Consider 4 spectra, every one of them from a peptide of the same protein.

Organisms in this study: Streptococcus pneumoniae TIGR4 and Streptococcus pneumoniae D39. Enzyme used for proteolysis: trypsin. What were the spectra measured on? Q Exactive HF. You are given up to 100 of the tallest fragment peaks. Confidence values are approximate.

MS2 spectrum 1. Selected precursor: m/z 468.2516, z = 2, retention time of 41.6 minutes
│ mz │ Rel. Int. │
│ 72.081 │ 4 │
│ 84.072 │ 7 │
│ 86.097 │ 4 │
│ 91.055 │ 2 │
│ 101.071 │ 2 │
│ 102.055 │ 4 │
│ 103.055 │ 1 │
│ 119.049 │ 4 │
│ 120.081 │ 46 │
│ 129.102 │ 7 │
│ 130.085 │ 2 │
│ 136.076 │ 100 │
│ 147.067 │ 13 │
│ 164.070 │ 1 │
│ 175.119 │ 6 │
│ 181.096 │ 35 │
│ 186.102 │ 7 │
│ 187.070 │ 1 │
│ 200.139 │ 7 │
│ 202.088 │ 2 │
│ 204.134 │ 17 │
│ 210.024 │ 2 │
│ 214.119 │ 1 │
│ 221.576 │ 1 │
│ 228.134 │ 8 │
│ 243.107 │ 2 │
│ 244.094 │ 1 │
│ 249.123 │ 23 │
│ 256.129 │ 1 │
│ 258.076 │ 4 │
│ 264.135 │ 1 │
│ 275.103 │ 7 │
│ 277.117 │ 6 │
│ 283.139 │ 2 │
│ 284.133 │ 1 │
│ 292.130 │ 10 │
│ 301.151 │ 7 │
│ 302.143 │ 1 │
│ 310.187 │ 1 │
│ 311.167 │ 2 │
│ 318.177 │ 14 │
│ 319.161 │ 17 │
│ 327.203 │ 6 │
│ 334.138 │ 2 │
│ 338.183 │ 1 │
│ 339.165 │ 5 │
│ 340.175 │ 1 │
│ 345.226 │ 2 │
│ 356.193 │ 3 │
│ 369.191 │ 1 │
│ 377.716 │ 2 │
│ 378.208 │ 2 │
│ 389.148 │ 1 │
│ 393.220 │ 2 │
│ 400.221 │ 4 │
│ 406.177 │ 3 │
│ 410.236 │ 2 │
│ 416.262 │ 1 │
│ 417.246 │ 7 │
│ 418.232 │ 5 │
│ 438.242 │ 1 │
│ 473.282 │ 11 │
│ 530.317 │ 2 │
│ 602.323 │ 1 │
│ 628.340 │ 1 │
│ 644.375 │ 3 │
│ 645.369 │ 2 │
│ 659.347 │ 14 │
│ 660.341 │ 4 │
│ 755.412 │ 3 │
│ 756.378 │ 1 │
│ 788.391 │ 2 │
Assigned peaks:
m/z 72.081: Imm-V
m/z 86.097: Imm-L/I
m/z 101.071: Imm-Q
m/z 129.102: y1-H2O+
m/z 130.085: y1-NH3+
m/z 136.076: Imm-Y
m/z 204.134: y2+
m/z 264.135: a2+
m/z 275.103: b2-NH3+
m/z 292.130: b2+
m/z 301.151: y3-NH3+
m/z 318.177: y3+
m/z 327.203: int. NLV
m/z 356.193: int. QNL
m/z 378.208: y7-NH3++
m/z 389.148: b3-NH3+
m/z 400.221: y4-NH3+
m/z 406.177: b3+
m/z 417.246: y4+
m/z 644.375: y6+
m/z 755.412: y7-NH3+
Ranked matches:
#1 YQNLVNGK (99%)
Probably co-isolated: FEGEGAAVR [z=2] - y1+ 175.119, b2+ 277.117, b3+ 334.138, y3+ 345.226, y4+ 416.262, y5+ 473.282, y6+ 602.323, y7+ 659.347, y8+ 788.391

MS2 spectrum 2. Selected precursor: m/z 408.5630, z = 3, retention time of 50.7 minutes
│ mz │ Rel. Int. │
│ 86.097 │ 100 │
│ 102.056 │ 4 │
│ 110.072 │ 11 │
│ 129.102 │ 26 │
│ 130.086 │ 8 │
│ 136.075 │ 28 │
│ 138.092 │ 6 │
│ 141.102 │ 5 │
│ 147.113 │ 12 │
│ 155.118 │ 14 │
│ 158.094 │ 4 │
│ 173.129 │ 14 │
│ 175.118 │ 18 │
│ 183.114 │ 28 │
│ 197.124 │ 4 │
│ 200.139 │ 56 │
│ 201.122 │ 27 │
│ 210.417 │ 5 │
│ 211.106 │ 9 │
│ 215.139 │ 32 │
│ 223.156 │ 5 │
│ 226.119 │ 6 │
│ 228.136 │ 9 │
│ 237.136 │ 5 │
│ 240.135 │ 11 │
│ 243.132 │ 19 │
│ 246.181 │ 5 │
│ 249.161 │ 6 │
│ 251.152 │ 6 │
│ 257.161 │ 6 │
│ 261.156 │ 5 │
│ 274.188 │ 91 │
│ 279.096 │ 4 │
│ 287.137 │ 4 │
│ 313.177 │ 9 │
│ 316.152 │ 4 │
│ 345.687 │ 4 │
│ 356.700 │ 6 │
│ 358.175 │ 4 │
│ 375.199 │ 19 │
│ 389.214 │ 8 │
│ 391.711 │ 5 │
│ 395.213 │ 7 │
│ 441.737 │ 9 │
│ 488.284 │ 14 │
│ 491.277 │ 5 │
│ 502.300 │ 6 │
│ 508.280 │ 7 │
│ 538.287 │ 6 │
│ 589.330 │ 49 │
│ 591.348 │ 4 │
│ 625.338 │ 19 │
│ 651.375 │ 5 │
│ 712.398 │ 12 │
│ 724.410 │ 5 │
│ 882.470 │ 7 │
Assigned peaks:
m/z 86.097: Imm-L/I
m/z 102.056: Imm-E
m/z 110.072: Imm-H
m/z 129.102: y1-H2O+
m/z 130.086: y1-NH3+
m/z 147.113: y1+
m/z 215.139: a2+
m/z 243.132: b2+
m/z 261.156: y2+
m/z 313.177: y5++
m/z 358.175: y3-NH3+
m/z 375.199: y3+
m/z 441.737: y8++
m/z 488.284: y4+
m/z 491.277: y9++
m/z 625.338: y5+
m/z 724.410: y6+
m/z 882.470: y8+
Ranked matches:
#1 LEVGTVHINNK (99%)

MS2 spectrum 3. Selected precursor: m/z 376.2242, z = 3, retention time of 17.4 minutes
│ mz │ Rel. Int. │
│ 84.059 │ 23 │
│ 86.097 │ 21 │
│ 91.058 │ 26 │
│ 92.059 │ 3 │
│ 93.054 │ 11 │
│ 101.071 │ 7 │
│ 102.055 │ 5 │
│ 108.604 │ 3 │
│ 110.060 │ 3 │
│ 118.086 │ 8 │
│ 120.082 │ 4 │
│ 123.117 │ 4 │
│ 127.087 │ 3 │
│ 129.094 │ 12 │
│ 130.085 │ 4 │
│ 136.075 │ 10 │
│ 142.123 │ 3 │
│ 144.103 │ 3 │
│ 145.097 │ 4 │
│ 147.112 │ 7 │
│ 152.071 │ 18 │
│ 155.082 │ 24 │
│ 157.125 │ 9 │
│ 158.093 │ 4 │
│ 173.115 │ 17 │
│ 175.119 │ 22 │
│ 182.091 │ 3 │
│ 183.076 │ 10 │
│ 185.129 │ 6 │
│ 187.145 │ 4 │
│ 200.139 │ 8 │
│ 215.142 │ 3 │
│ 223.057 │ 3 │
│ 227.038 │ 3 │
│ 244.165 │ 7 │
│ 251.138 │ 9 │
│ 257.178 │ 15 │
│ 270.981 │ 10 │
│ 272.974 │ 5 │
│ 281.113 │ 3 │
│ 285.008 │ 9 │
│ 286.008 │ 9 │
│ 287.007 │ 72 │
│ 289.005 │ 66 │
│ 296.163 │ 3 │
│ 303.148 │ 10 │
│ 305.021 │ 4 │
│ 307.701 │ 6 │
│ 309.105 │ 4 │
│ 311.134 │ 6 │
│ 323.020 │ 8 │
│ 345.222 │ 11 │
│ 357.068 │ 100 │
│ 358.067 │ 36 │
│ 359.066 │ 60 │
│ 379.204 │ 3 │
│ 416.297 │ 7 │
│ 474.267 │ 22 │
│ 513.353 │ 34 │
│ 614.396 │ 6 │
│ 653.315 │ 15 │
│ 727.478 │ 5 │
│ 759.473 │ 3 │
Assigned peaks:
m/z 86.097: Imm-L/I
m/z 101.071: Imm-Q
m/z 102.055: a1+
m/z 158.093: y1-NH3+
m/z 175.119: y1+
m/z 183.076: b2-H2O+
m/z 200.139: y3-NH3++
m/z 257.178: y4++
m/z 307.701: y5++
m/z 311.134: b3-H2O+
m/z 416.297: y3+
m/z 513.353: y4+
m/z 614.396: y5+
m/z 727.478: y6+
Ranked matches:
#1 EAQALTPIKR (99%)

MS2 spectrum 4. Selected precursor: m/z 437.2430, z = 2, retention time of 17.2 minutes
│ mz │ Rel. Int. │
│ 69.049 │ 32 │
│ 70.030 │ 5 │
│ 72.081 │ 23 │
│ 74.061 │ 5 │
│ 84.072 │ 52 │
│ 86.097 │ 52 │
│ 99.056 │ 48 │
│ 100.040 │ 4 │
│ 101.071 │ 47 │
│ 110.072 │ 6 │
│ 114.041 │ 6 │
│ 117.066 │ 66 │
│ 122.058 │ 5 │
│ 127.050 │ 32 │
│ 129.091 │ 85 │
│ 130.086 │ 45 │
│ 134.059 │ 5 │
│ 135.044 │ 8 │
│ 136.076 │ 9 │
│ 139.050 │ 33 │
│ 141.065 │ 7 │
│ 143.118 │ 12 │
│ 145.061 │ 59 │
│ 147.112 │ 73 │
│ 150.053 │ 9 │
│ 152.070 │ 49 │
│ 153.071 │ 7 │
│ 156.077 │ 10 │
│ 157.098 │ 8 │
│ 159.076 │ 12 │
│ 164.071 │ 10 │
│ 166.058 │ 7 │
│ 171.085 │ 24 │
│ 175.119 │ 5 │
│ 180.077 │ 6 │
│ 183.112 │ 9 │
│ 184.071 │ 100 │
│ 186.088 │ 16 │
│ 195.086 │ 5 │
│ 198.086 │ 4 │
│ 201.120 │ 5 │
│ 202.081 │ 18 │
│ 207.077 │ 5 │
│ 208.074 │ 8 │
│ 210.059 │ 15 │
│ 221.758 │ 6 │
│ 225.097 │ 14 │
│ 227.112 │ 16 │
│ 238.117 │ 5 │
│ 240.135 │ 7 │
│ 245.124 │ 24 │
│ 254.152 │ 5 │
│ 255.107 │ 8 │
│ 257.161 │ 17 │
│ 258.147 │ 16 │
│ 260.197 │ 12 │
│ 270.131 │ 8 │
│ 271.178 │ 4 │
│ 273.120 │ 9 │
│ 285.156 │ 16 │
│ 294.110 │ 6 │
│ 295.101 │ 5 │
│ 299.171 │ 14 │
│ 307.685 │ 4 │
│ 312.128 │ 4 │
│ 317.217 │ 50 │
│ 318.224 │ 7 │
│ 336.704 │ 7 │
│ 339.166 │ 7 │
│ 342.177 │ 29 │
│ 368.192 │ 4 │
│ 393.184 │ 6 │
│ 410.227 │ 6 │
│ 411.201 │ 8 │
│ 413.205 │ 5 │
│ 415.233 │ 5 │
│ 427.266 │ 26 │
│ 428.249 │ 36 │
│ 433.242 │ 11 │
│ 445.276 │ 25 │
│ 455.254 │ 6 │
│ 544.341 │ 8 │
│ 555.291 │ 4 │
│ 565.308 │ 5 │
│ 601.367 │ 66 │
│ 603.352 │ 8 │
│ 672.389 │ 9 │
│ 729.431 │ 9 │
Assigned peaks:
m/z 72.081: Imm-V
m/z 86.097: Imm-L/I
m/z 101.071: Imm-Q
m/z 117.066: a2+
m/z 127.050: b2-H2O+
m/z 130.086: y1-NH3+
m/z 145.061: b2+
m/z 147.112: y1+
m/z 157.098: int. GV
m/z 184.071: b3-H2O+
m/z 186.088: int. QG
m/z 202.081: b3+
m/z 245.124: a4+
m/z 255.107: b4-H2O+
m/z 260.197: y2+
m/z 273.120: b4+
m/z 285.156: int. GVQ
m/z 299.171: int. QGI
m/z 312.128: b5-H2O+
m/z 317.217: y3+
m/z 336.704: y7++
m/z 342.177: int. GVQG
m/z 411.201: b6-H2O+
m/z 427.266: y4-H2O+
m/z 428.249: y4-NH3+
m/z 445.276: y4+
m/z 544.341: y5+
m/z 601.367: y6+
m/z 729.431: y8+
Ranked matches:
#1 GSGAGVQGIK (99%)

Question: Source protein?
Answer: NADP-dependent glyceraldehyde-3-phosphate dehydrogenase (gapN, A0A0H2ZNN4, Streptococcus pneumoniae).

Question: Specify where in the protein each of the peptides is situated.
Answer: YQNLVNGK (4-11), EAQALTPIKR (344-353), LEVGTVHINNK (423-433), GSGAGVQGIK (448-457).

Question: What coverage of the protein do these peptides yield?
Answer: 39 of 474 amino acid residues (8%).